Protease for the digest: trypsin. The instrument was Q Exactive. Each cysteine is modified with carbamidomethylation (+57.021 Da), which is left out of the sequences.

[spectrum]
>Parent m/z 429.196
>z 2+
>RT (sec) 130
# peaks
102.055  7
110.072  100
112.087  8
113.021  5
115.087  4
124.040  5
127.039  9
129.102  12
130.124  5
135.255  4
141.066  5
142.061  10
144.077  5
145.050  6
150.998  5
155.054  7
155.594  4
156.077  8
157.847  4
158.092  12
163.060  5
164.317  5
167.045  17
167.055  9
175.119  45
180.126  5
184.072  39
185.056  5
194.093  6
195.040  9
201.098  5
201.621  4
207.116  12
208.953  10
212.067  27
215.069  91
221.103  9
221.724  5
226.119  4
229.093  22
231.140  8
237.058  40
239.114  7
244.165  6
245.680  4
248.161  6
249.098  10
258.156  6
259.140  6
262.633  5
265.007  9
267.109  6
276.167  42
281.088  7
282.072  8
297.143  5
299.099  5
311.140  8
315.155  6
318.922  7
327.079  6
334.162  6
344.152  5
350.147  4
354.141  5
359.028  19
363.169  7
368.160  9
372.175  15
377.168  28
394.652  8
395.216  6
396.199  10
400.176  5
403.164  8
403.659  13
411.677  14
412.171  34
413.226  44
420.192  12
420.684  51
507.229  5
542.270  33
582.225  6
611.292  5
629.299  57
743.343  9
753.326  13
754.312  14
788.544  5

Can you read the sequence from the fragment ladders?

The precursor's neutral mass is 856.377 Da, given m/z 429.196 and charge 2+.

y fragments, read from the C-terminus, starting with one water and one proton (19.018):
y1 175.119: +156.101 = R
y2 276.167: +101.048 = T
y3 413.226: +137.059 = H
y4 542.270: +129.044 = E
y5 629.299: +87.029 = S
y6 743.343: +114.044 = N
From the last y ion to the intact peptide (MH+): 114.04 = N

b ions, from the N-terminus, starting at a proton (1.007):
b2 229.093: +228.086 = possibly M + P, or N + N
b ion 582.225: +353.132 = residues not identified by this step
From the last b ion to the whole peptide (MH+, less water): 257.15 = possibly E + K, or R + T

The peptide that matches is NNSEHTR, with a calculated mass of 856.379 Da.

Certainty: very high
Fragment ions: 102.055: immonium E, 110.072: immonium H, 112.087: immonium R-NH3, 158.092: y1-NH3, 175.119: y1, 201.098: a2, 212.067: b2-NH3, 221.103: int HT-H2O, 229.093: b2, 239.114: int HT, 249.098: int EH-H2O, 258.156: y2-H2O, 259.140: y2-NH3, 262.633: y4-H2O++, 267.109: int EH, 276.167: y2, 299.099: b3-NH3, 315.155: y5++, 354.141: int SEH, 363.169: y6-H2O++, 372.175: y6++, 395.216: y3-H2O, 396.199: y3-NH3, 413.226: y3, 420.192: parent-H2O++, 420.684: parent-NH3++, 542.270: y4, 582.225: b5, 611.292: y5-H2O, 629.299: y5, 743.343: y6